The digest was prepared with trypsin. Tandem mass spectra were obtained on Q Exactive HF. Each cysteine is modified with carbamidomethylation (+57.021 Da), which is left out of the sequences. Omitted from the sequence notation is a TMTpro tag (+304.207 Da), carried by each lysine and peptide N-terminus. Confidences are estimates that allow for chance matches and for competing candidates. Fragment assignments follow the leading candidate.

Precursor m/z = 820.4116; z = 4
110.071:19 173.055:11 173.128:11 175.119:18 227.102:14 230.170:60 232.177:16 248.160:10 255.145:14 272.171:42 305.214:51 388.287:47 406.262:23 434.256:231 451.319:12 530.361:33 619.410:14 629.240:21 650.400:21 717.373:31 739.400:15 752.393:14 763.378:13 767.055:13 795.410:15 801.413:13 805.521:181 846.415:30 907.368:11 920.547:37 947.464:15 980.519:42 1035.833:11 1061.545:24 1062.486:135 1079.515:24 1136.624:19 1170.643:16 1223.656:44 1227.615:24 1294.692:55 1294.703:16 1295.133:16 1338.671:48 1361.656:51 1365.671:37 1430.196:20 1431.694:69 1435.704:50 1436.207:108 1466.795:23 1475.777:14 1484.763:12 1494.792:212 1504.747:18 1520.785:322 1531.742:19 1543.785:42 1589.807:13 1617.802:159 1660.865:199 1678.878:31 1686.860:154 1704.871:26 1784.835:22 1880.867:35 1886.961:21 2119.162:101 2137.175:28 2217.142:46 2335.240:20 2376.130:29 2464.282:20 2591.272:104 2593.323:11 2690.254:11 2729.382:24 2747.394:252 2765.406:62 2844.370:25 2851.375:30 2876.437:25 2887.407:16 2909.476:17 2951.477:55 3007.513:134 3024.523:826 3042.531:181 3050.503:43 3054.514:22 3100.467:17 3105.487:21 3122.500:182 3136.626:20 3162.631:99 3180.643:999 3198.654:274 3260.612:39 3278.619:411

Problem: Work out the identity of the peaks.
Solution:
precursor	3278.62
y11	1520.79
y20-H3PO4	2747.39
b1	434.26
b8	1494.79
b10-H3PO4	1660.87
y4	805.52
y13-H3PO4	1686.86
b7	1062.49
y14-H3PO4	2119.16
y9	1294.69
intact tag	305.21
y14	2217.14
y8	1223.66
y2	272.17
y19-H2O 2+	1365.67
y5	920.55
b4	717.37
b5	846.42
b17-H3PO4	2376.13
a8	1466.80
a1	406.26
y13	1784.84
b12-H3PO4	1886.96
internal-PGEETD	629.24
y17-H3PO4	2464.28
y16-H3PO4	2335.24
y7	1136.62
y1	175.12
b19-H3PO4	2909.48
b6	947.46
y12-H3PO4 2+	795.41
y2-NH3	255.15
y12-H3PO4	1589.81
y18-H3PO4	2593.32

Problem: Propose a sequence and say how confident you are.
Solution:
1. EPGEETDKPS[+79.9663]PEASSEDTKPR [99%]

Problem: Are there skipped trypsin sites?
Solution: Count: 0.

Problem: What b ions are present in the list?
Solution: b1, b4, b5, b6, b7 and b8.

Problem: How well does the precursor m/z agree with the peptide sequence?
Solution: Theoretical m/z = 820.4116, thus error = 0.0 ppm.